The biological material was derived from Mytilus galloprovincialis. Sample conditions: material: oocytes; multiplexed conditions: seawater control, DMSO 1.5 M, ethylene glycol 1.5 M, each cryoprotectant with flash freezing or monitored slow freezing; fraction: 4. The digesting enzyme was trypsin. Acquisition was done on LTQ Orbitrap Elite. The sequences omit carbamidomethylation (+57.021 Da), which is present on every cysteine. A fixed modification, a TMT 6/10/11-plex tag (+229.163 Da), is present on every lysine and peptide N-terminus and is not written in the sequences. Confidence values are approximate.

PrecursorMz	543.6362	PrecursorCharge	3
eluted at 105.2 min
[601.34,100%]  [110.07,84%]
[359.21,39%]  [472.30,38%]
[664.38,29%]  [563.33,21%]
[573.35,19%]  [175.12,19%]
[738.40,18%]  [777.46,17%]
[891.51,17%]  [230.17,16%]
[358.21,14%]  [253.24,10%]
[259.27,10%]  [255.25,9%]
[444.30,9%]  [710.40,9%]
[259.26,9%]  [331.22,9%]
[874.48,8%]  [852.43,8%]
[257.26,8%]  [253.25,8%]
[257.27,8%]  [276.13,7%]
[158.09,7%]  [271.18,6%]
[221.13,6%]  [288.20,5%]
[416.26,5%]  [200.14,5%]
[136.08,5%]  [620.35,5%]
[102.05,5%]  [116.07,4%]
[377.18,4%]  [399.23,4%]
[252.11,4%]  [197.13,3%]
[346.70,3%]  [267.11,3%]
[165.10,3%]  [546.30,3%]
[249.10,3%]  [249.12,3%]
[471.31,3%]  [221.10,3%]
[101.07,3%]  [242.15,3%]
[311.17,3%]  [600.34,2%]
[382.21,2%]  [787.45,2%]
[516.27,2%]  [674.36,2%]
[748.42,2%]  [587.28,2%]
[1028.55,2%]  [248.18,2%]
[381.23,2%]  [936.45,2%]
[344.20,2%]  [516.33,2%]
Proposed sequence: EIEHNLTFQLR - 0.99
Calculated monoisotopic mass: 1627.8885 Da; Precursor error: -1.1 ppm; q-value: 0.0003; Protein's organism: Mytilus galloprovincialis; Observed mass: 1627.887 Da
Fragment ions:
601.34 → b3
110.07 → imm H
359.21 → b1
472.30 → b2
664.38 → y5
563.33 → y4
573.35 → a3
175.12 → y1
738.40 → b4
777.46 → y6
891.51 → y7
230.17 → intact tag
444.30 → a2
710.40 → a4
331.22 → a1
874.48 → y7-NH3
852.43 → b5
276.13 → FQ internal
158.09 → y1-NH3
271.18 → y2-NH3
221.13 → TF-CO internal
288.20 → y2
416.26 → y3
102.05 → imm E
377.18 → TFQ internal
399.23 → y3-NH3
252.11 → HN internal
267.11 → EH internal
546.30 → y4-NH3
249.10 → EH-H2O internal
249.12 → TF internal
101.07 → imm Q
242.15 → QL internal
1028.55 → y8